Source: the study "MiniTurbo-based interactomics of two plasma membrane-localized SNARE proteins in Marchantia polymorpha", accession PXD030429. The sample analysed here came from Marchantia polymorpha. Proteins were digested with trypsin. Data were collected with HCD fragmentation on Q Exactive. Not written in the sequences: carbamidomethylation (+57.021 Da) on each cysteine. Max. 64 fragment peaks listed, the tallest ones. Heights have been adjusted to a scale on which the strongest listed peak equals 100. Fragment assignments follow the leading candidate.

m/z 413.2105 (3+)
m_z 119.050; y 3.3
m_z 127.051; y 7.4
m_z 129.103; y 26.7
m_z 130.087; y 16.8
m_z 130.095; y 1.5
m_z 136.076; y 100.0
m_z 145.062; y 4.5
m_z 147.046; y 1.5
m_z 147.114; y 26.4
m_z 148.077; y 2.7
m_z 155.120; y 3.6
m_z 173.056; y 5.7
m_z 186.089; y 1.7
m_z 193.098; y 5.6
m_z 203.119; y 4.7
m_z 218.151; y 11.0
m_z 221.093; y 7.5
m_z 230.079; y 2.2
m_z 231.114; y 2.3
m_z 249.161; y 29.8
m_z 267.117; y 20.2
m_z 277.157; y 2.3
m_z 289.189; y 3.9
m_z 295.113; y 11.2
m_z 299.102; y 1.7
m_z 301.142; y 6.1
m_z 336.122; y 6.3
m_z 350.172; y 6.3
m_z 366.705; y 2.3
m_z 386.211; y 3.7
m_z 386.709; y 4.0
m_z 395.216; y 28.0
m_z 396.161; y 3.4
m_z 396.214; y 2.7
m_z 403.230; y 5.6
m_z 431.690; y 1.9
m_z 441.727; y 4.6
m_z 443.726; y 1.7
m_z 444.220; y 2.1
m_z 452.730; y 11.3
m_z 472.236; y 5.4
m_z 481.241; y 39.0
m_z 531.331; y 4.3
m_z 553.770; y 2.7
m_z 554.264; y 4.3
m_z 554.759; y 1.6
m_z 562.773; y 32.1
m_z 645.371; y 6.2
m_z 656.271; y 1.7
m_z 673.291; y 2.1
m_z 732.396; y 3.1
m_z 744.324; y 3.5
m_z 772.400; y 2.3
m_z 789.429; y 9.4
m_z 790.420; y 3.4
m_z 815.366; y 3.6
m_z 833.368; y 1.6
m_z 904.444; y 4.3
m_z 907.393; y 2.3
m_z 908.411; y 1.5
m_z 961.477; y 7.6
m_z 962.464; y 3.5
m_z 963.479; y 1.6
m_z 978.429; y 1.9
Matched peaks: 147.114 y1 +K | 218.151 y2 +A | 289.189 y3 +A | 403.230 y4 +N | 531.331 y5 +K | 645.371 y6 +N | 732.396 y7 +S | 366.705 y7²⁺ | 789.429 y8 +G | 395.216 y8²⁺ | 904.444 y9 +D | 452.730 y9²⁺ | 961.477 y10 +G | 481.241 y10²⁺ | 562.773 y11²⁺ +Y | 277.157 b2 +IY | 129.103 y1-H2O | 130.087 y1-NH3 | 386.211 y4-NH3 | 772.400 y8-NH3 | 386.709 y8-NH3²⁺ | 443.726 y9-H2O²⁺ | 444.220 y9-NH3²⁺ | 472.236 y10-H2O²⁺ | 553.770 y11-H2O²⁺ | 554.264 y11-NH3²⁺ | 249.161 a2 | 127.051 int GS-H2O | 145.062 int GS | 173.056 int GD | 186.089 int NA | 193.098 int YG-CO | 221.093 int YG | 230.079 int GDG | 336.122 int YGD | 136.076 imm. Y
Peptide candidates:
  IYGDGSNKNAAK (confidence 99%)
PTMs: none | Calculated mass: 1236.6099 Da | Precursor mass error: -0.2 ppm | Protein's organism: Marchantia polymorpha | Neutral mass: 1236.610 Da